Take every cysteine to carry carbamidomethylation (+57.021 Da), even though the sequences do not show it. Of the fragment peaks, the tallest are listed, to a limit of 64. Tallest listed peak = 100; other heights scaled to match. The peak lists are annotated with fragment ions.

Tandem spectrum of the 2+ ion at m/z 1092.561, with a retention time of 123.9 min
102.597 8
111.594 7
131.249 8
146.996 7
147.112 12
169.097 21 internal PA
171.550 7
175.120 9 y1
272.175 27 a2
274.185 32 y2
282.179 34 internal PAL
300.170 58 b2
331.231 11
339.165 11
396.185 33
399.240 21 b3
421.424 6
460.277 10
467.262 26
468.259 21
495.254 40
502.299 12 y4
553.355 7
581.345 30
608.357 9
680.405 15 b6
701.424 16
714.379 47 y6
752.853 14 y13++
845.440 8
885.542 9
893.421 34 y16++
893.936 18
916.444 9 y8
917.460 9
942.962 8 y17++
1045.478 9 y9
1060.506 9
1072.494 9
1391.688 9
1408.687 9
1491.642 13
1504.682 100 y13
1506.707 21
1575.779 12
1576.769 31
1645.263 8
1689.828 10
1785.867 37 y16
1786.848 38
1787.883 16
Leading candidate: WLVPALPSFQESDPDLDVR, probability 90%
Formula: C100H150N24O31; Intensity explained: 49%; Backbone bonds with an ion: 9 of 18; Precursor neutral mass: 2183.107 Da; Stretches of unproven order: W1-L2, P4-L6, P7-Q10, S12-D13, P14-D15, L16-D17

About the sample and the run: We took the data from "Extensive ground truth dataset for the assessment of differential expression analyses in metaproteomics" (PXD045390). The digesting enzyme was trypsin. Instrument used: Orbitrap Exploris 480. Fragmentation used: HCD.